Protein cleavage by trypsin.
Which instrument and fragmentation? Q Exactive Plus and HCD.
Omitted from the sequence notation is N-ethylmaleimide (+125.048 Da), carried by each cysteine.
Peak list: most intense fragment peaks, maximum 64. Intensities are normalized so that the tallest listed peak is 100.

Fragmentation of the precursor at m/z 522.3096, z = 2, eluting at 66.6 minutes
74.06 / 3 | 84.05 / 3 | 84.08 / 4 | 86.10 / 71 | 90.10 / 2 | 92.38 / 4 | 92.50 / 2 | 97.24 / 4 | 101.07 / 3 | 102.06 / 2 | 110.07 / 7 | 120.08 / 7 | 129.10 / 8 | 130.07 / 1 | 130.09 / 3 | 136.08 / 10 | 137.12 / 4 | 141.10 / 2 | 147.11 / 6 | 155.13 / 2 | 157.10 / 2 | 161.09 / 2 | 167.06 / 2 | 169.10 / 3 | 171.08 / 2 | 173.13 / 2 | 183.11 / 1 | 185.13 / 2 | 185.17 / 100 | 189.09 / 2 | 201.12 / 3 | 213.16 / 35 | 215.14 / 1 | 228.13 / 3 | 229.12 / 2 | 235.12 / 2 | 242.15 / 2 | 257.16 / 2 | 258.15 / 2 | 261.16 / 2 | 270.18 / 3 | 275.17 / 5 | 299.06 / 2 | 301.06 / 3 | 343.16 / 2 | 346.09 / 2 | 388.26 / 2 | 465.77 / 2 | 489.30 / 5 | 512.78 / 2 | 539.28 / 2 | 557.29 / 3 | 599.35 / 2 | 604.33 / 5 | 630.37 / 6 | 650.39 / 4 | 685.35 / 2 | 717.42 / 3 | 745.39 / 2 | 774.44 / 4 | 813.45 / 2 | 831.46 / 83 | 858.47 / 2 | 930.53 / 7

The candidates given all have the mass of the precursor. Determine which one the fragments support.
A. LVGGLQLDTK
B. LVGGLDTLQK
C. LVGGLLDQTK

Select B (LVGGLDTLQK). Count the b and y ions that match: 9 for A, 12 for B and 9 for C.

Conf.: almost certain, 99%
Annotated peaks:
* 74.06 = imm T
* 84.05 = imm Q-17
* 84.08 = imm K-17
* 86.10 = imm L/I
* 101.07 = imm Q
* 129.10 = y1-18
* 130.09 = y1-17
* 147.11 = y1
* 157.10 = int VG
* 185.17 = a2
* 201.12 = int LD-28
* 213.16 = b2
* 215.14 = int TL
* 228.13 = int GGL
* 229.12 = int LD
* 242.15 = int LQ
* 257.16 = y2-18
* 258.15 = y2-17
* 270.18 = b3
* 275.17 = y2
* 343.16 = int GGLD
* 388.26 = y3
* 465.77 = y9^2
* 489.30 = y4
* 604.33 = y5
* 717.42 = y6
* 774.44 = y7
* 813.45 = y8-18
* 831.46 = y8
* 930.53 = y9